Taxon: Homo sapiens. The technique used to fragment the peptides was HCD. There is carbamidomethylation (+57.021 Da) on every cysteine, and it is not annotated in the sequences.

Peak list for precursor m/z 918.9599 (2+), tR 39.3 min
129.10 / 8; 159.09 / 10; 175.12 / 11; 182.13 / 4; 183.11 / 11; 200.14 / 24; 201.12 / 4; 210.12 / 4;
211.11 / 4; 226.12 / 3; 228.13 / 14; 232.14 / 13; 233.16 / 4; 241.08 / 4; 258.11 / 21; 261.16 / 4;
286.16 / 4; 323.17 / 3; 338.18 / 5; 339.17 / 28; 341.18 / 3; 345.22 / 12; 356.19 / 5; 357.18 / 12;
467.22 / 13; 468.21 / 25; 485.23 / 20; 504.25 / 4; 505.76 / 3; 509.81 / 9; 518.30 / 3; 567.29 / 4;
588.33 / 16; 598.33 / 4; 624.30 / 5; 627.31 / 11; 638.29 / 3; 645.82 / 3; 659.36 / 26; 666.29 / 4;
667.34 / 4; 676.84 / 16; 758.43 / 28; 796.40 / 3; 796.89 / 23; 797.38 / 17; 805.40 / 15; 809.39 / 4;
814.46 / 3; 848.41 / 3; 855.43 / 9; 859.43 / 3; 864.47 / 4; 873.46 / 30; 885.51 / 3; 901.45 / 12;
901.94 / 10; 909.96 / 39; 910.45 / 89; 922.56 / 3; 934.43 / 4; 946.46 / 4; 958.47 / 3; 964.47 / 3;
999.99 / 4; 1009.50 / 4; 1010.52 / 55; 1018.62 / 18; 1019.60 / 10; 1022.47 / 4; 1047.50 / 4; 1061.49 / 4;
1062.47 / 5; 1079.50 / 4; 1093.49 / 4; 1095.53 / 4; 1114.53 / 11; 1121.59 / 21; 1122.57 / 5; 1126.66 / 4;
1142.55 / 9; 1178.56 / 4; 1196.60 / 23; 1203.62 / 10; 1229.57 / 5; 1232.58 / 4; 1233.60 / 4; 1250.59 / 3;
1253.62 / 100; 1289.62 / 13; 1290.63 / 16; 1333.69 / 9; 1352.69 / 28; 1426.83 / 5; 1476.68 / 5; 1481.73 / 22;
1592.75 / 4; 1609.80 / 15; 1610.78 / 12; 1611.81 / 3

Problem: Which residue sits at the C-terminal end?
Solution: Arginine, written R.

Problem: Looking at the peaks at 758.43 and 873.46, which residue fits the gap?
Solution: Gap of 115.03 observed, consistent with residue mass 115.03 for aspartate (D).

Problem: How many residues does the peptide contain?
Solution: Its length is 16 residues.

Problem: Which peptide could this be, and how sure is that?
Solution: QVQEVGWHDVAGWLGR, confident

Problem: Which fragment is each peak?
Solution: 1253.62 y11; 910.45 parent-NH3 2+; 1010.52 y9; 909.96 parent-H2O 2+; 873.46 y8; 339.17 b3-NH3; 1352.69 y12; 758.43 y7; 659.36 y6; 468.21 b4-NH3; 200.14 a2; 1196.60 y10; 796.89 y14-NH3 2+; 1481.73 y13; 258.11 QE internal; 485.23 b4; 588.33 y5; 676.84 y12 2+; 805.40 y14 2+; 228.13 b2; 232.14 y2; 467.22 b4-H2O; 357.18 VQE internal; 345.22 y3; 175.12 y1; 627.31 y11 2+; 159.09 Imm-W; 356.19 b3; 624.30 b6-NH3; 1062.47 b9-NH3; 338.18 b3-H2O; 211.11 b2-NH3; 946.46 b8-H2O; 1178.56 b10; 1592.75 y14-NH3; 1232.58 b11-NH3; 210.12 b2-H2O; 964.47 b8; 796.40 y14-H2O 2+; 505.76 y9 2+

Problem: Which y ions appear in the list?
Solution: y1, y2, y3, y5, y6, y7, y8, y9, y10, y11, y12, y13 and y14.